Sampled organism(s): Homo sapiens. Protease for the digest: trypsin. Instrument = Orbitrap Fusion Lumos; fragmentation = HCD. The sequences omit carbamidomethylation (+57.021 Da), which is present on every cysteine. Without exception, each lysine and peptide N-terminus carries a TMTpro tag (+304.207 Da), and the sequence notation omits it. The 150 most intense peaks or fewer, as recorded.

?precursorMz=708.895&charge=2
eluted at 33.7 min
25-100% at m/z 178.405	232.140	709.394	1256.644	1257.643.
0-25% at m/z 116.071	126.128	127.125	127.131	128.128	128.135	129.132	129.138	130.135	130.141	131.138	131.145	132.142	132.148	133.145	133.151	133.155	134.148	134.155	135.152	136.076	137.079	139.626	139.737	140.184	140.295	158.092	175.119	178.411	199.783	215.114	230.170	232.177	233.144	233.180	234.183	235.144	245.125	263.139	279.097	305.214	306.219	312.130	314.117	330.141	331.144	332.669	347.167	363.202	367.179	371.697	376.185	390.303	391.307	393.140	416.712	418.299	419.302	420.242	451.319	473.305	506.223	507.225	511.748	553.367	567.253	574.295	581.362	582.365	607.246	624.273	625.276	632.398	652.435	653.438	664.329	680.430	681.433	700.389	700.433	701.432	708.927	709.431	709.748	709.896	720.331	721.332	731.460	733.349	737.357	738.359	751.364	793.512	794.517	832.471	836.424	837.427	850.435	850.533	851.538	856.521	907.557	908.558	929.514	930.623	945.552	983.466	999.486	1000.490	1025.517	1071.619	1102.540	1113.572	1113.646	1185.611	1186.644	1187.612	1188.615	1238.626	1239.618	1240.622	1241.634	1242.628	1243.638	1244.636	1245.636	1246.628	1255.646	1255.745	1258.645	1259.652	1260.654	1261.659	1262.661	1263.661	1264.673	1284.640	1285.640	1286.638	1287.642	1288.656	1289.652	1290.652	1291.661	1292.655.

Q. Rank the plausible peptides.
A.
- IYVIGGYDGR: firm

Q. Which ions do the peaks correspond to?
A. y1+ = 175.119 | y2+ = 232.140 | y3+ = 347.167 | y5+ = 567.253 | y6+ = 624.273 | y7+ = 737.357 | y8+ = 836.424 | y9+ = 999.486 | b1+ = 418.299 | b2+ = 581.362 | b3+ = 680.430 | b4+ = 793.512 | b5+ = 850.533 | b6+ = 907.557 | y1-NH3+ = 158.092 | y2-NH3+ = 215.114 | y3-NH3+ = 330.141 | y6-NH3+ = 607.246 | y7-NH3+ = 720.331 | a1+ = 390.303 | a2+ = 553.367 | a3+ = 652.435 | int. GGYD = 393.140 | immonium Y = 136.076 | whole tag = 305.214 | reporter = 126.128 | reporter = 127.125 | reporter = 127.131 | reporter = 128.128 | reporter = 128.135 | reporter = 129.132 | reporter = 129.138 | reporter = 130.135 | reporter = 130.141 | reporter = 131.138 | reporter = 131.145 | reporter = 132.142 | reporter = 132.148 | reporter = 133.145 | reporter = 133.151 | reporter = 133.155 | reporter = 134.148 | reporter = 134.155 | reporter = 135.152 | immonium Y 13C = 137.079 | y2+ 13C = 233.144 | whole tag 13C = 306.219 | y3-NH3+ 13C = 331.144 | a1+ 13C = 391.307 | b1+ 13C = 419.302 | b2+ 13C = 582.365 | y6+ 13C = 625.276 | a3+ 13C = 653.438 | b3+ 13C = 681.433

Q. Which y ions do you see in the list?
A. y1, y2, y3, y5, y6, y7, y8 and y9.

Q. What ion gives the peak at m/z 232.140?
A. The ion observed at m/z 232.140 is y2+. It represents the last 2 residues (GR), charge 1+.

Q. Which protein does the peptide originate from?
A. Kelch-like protein 12 (KLHL12, Q53G59), residues 331 to 340.